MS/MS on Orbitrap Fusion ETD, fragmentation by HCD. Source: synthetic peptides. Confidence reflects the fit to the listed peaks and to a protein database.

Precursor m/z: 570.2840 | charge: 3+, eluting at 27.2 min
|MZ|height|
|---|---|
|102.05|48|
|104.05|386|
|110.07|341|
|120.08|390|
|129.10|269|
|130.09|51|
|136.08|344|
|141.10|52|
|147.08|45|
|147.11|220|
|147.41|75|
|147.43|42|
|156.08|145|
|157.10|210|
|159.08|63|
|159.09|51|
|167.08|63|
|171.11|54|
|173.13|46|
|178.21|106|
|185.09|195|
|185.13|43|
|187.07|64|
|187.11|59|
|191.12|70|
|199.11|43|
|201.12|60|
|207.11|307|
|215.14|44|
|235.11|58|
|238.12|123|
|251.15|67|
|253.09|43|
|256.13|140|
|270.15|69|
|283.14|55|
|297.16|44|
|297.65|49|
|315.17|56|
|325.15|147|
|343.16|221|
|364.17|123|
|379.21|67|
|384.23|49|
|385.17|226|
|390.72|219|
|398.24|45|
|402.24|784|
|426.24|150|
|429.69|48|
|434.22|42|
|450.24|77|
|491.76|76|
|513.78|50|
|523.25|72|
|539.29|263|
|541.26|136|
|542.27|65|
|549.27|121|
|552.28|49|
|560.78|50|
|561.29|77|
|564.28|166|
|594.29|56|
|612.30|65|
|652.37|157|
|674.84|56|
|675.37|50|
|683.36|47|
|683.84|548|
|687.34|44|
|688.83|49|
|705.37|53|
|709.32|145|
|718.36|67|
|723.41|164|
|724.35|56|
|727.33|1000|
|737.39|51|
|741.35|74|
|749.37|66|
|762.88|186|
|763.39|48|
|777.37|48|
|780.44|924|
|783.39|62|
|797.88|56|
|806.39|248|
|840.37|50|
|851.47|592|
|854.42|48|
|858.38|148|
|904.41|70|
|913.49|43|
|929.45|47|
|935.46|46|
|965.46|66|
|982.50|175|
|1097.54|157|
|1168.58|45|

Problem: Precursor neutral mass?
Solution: 1707.830 Da. Working: subtract the proton mass 1.00728 from the m/z, then multiply by 3.

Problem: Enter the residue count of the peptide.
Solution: Number of residues: 18.

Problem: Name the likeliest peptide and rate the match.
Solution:
- PSASPTADMAGALHPSAK (prob. 99%)

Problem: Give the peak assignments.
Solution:
104.05  immonium M
110.07  immonium H
129.10  y1-H2O
130.09  y1-NH3
147.11  y1
157.10  a2
159.08  internal-SA
167.08  b2-H2O
171.11  internal-PT-CO
185.09  b2
185.13  internal-AL
187.07  internal-AD
199.11  internal-PT
201.12  y2-NH3
238.12  b3-H2O
251.15  internal-LH
256.13  b3
270.15  y5^2
315.17  a4
325.15  b4-H2O
343.16  b4
379.21  internal-GALH
384.23  y4-H2O
385.17  internal-PTAD
390.72  y8^2
402.24  y4
426.24  y9^2
491.76  y10^2
523.25  b6-H2O
539.29  y5
541.26  b6
542.27  b6+i
549.27  y11^2
564.28  p-H2O^3
594.29  b7-H2O
612.30  b7
652.37  y6
674.84  y14-H2O^2
683.84  y14^2
709.32  b8-H2O
718.36  y15-H2O^2
723.41  y7
727.33  b8
762.88  y16^2
763.39  y16^2+i
780.44  y8
797.88  y17-NH3^2
806.39  y17^2
840.37  b9-H2O
851.47  y9
858.38  b9
982.50  y10
1097.54  y11
1168.58  y12

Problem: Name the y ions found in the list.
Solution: y1, y4, y5, y6, y7, y8, y9, y10, y11, y12, y14, y16 and y17.